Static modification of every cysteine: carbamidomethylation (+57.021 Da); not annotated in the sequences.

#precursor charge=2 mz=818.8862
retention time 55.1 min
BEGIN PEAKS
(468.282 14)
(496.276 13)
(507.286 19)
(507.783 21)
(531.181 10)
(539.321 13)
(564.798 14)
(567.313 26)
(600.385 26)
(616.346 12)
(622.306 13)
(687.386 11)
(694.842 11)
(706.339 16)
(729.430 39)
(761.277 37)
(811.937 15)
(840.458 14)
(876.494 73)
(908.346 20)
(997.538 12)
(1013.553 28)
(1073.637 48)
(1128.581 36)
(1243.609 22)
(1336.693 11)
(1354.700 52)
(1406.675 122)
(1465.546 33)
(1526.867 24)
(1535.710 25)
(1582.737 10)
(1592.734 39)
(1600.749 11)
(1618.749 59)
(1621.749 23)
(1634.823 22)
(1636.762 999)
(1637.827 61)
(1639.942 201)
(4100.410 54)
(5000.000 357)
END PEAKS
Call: TEYDDHFEQLLAR
Confidence: confident, 99%
Monoisotopic mass: 1635.7529 Da | Mass error: +3.0 ppm | Matched intensity: 56% | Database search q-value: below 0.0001 | Observed mass: 1635.758 Da | Order not shown by the fragments: Q9-R13
Ion assignments:
* 1636.762 = prec
* 1406.675 = y(11)
* 876.494 = y(7)
* 729.430 = y(6)
* 761.277 = b(6)
* 1128.581 = y(9)
* 1013.553 = y(8)
* 600.385 = y(5)
* 1535.710 = y(12)
* 1243.609 = y(10)
* 507.783 = y(8)^2 M+1
* 908.346 = b(7)
* 507.286 = y(8)^2
* 564.798 = y(9)^2
* 622.306 = y(10)^2
* 694.842 = y(11)-H2O^2

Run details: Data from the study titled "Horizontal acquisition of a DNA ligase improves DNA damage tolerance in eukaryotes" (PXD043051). Sampled organism(s): Adineta vaga. Conditions of this sample: material: whole animal soluble protein extract. Digestion protease: trypsin. The instrument was timsTOF Pro.